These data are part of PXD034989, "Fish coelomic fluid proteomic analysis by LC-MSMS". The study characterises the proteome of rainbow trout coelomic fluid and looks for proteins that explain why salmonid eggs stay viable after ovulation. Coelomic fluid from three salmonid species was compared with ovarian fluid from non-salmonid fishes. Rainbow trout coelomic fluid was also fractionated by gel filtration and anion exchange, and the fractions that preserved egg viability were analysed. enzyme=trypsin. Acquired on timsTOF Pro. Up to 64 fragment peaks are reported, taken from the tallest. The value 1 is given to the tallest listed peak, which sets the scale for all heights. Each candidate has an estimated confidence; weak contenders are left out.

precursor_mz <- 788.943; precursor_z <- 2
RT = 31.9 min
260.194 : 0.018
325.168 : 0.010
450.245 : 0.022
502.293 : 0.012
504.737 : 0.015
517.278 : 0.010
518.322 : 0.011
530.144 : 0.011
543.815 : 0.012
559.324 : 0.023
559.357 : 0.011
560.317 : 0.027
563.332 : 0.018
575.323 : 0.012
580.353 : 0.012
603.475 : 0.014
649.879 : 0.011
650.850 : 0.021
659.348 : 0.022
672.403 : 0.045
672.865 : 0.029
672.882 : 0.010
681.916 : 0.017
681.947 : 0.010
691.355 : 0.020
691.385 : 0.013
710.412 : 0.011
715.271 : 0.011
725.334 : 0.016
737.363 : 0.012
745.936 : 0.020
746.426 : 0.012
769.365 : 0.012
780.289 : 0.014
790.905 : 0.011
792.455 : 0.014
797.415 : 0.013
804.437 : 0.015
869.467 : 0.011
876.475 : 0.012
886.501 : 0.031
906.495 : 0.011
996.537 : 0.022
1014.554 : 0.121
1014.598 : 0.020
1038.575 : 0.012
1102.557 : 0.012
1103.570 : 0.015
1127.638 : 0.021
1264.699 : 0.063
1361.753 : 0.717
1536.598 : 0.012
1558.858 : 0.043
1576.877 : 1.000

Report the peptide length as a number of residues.
The peptide is 15 residues long.

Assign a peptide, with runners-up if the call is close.
SKPHIQVDIGGGQLK [almost certain]

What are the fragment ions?
y2 260.194
b4 450.245
y5 502.293
y6 559.324
b5 563.332
b13 2+ 659.348
y7 672.403
y13-NH3 2+ 672.865
b6 691.385
y9-NH3 869.467
y9 886.501
y10-H2O 996.537
y10 1014.554
y11 1127.638
y12 1264.699
y13 1361.753
precursor 1576.877

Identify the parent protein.
Endoplasmic reticulum chaperone BIP (A0A8C7TUC5, Oncorhynchus mykiss), residues 124 to 138; the same sequence is also encoded elsewhere (other genes: 8).